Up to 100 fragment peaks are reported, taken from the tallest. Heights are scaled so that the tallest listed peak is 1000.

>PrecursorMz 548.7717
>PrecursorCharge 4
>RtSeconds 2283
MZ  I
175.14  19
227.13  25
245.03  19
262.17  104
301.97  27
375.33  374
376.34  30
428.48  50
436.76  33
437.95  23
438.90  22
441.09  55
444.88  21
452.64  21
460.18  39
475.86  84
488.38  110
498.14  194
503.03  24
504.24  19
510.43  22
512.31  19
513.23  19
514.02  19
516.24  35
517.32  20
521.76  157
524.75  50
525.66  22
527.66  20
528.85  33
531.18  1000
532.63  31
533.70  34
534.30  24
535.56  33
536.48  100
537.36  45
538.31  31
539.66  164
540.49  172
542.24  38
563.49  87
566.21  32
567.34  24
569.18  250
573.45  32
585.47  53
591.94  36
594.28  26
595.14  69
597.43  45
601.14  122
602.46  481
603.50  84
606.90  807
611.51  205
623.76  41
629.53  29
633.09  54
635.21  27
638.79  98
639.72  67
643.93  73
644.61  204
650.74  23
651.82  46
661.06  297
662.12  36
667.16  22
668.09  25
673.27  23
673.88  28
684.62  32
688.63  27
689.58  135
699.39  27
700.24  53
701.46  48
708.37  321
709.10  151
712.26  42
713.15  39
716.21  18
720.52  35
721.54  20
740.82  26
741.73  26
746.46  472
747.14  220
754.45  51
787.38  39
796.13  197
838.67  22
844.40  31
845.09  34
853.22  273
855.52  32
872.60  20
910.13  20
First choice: M[+15.9949]VGHKPHGDDMVGNVNILSR
Chance of being right: 50%
Alternatives: MVGHKPHGDDM[+15.9949]VGNVNILSR (confidence 45%)
Source protein: ATP-dependent (S)-NAD(P)H-hydrate dehydratase (A0A8W8LG65)
Position in protein: 203-222
Organism: Magallana gigas
What each peak is for the first candidate: 175.14 y1 | 262.17 y2 | 375.33 y3 | 376.34 y3 isotope | 488.38 y4 | 498.14 b14+++ | 531.18 b15+++ | 569.18 b16+++ or b5 | 602.46 y5 | 603.50 y5 isotope | 606.90 b17+++ | 611.51 b11++ | 644.61 b18+++ | 661.06 b12++ | 689.58 b13++ | 746.46 b14++ | 796.13 b15++ | 853.22 b16++ | 855.52 y8-NH3 | 872.60 y8

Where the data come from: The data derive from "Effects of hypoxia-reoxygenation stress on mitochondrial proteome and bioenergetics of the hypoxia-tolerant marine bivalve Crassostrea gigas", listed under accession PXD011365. The sample derives from Magallana gigas. Gill mitochondria isolated; total proteins separated by 1D PAGE and in-gel trypsin digested (LTQ Orbitrap Classic), or phosphoproteins enriched with Pro-Q Diamond, short 1D PAGE cleanup, in-gel digestion, StageTips; C18 nanoLC, data-dependent CID MS/MS on LTQ Orbitrap Velos. Experimental condition: material: gill mitochondria. The proteins were cleaved with trypsin. For these spectra the fragmentation method was CID. Fragment m/z values are accurate only to about 0.5.